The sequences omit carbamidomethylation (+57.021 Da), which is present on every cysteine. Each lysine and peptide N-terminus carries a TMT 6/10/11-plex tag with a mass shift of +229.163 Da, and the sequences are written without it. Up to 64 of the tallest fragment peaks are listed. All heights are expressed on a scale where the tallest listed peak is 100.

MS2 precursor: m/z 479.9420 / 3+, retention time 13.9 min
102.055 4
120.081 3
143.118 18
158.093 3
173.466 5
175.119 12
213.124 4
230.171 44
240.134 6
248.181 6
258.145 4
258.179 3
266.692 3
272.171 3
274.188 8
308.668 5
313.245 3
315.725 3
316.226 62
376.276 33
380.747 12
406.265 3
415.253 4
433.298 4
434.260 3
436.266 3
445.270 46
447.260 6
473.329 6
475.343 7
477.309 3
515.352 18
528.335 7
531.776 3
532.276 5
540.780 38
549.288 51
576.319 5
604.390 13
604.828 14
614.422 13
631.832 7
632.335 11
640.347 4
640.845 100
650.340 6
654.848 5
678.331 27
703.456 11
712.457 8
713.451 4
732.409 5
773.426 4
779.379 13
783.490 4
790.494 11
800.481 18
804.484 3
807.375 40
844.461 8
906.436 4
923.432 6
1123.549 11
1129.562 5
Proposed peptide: GFDEEVRK
Reliability: 0.99
Close rivals: -
Formula: C58[13C]8H106N14[15N]2O19 | Matched intensity: 49% | Bond coverage: 7 of 7 | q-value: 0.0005 | Source protein: glutathione-disulfide reductase (CHLRE_09g396252v5, A0A2K3DEK4) | Location: 257-264 | Precursor neutral mass: 1436.804 Da
Interpreted peaks: 376.28 y1 +K, 266.69 y2++ +R, 316.23 y3++ +V, 380.75 y4++ +E, 445.27 y5++ +E, 576.32 y7++ +FD, 434.26 b2 +GF, 549.29 b3 +D, 678.33 b4 +E, 807.38 b5 +E, 906.44 b6 +V, 531.78 b7++ +R, 515.35 y2-NH3, 258.18 y2-NH3++, 614.42 y3-NH3, 436.27 y5-H2O++, 406.27 a2, 650.34 a4, 779.38 a5, 102.06 immonium E, 120.08 immonium F, 230.17 cleaved tag

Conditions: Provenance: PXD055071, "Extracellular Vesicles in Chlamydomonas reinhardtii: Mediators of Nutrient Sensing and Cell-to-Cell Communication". The sample originates from Chlamydomonas reinhardtii. Conditions of this sample: material: extracellular vesicles from culture medium. Proteins were subjected to digestion with trypsin. For these measurements the instrument was Orbitrap Fusion and fragmentation was done by HCD.